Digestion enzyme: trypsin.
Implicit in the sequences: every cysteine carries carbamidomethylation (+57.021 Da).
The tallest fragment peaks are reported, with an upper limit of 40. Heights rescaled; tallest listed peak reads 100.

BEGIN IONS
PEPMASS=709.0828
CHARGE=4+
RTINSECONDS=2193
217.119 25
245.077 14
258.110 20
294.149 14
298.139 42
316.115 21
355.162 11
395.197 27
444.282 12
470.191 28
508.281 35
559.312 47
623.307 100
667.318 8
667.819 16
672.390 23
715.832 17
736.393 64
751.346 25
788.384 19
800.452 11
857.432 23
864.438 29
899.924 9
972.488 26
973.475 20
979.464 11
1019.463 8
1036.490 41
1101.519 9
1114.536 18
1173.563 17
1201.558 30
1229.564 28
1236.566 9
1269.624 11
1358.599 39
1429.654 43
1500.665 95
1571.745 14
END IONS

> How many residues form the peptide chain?
28 residues in total.

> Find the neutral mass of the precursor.
That works out to 2832.302 Da: (m/z − 1.00728) × 4.

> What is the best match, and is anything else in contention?
VKKDEDAADAADEAAPAEGDGAIDLTM(ox)K
ID confidence: high, 99%

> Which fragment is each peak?
294.149 y2
395.197 y3
508.281 y4
623.307 y5
736.393 y6
864.438 y8
979.464 y9
1036.490 y10
1236.566 y12
667.318 y13 2+
857.432 b8
1114.536 b11
1229.564 b12
1358.599 b13
1429.654 b14
1500.665 b15
444.282 y4-CH4SO
672.390 y6-CH4SO
800.452 y8-CH4SO
1019.463 y10-NH3
1269.624 y13-CH4SO
245.077 internal DE
258.110 internal DAA
298.139 internal PAE
316.115 internal EDA
355.162 internal PAEG
470.191 internal PAEGD

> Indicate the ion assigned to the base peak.
Identity of m/z 623.307: y5 - the last 5 residues (DLTMK), charge 1+.

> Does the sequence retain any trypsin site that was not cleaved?
2, after K2 and K3.